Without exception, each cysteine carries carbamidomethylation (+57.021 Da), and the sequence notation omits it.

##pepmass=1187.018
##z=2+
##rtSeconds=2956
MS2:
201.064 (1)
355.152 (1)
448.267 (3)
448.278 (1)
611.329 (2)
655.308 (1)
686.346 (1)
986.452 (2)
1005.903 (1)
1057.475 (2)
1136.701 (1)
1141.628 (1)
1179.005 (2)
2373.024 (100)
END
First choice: TPQEAQEEM[Oxidation]QKAMDEYLSTK
Estimated confidence: probable, 90%
Formula: C98H157N25O39S2
Theoretical neutral mass: 2372.0512 Da
Share of listed intensity explained: 6%
Backbone bonds with an ion: 5 of 19
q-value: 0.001
Residues whose order the peaks leave open: T1-Q6, E7-K11, M13-E15, L17-K20
Peak assignments: y(4) 448.278, y(5) 611.329, b(6) 655.308, y(8) 986.452, y(9) 1057.475

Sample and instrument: Proteolysis: trypsin.